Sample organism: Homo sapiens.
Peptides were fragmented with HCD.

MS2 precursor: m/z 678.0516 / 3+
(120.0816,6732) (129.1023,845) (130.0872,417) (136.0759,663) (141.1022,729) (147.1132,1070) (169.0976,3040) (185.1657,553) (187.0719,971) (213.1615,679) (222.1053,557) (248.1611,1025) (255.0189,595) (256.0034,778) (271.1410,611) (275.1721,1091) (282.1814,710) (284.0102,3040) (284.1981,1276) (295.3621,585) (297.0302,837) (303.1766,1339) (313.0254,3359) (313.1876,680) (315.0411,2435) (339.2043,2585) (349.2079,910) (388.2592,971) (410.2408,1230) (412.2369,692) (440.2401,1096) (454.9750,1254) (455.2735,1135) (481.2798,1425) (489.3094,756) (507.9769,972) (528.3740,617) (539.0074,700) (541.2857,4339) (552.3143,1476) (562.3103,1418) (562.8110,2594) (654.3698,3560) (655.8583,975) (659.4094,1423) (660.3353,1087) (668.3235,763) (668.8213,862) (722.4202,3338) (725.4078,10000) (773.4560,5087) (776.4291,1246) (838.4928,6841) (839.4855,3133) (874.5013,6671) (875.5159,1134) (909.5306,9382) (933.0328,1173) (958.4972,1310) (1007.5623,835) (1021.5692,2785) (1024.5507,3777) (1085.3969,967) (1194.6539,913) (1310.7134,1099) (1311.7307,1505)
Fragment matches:
  141.1022 a2
  169.0976 b2
  271.1410 internal QAA
  282.1814 b3
  284.1981 internal VAI
  303.1766 y2
  313.1876 internal LQA
  339.2043 internal PLQ
  410.2408 b4
  440.2401 y3
  455.2735 y8^2
  481.2798 b5
  541.2857 y4
  552.3143 b6
  654.3698 y5
  655.8583 y12^2
  722.4202 b8
  725.4078 y6
  776.4291 y15^2
  838.4928 y7
  909.5306 y8
  1024.5507 b11
  1194.6539 b13
  1310.7134 y12
Best hit: APLQAAAVTSNVAIALTHQR, confident
Monoisotopic mass: 2031.1225 Da
Mass error: +5.1 ppm
From protein: Potassium/sodium hyperpolarization-activated cyclic nucleotide-gated channel 3 (HCN3, Q9P1Z3)
Residues: 609-628
Observed mass: 2031.133 Da
Order taken from the database: A1-P2, A7-V8, T9-N11, Q19-R20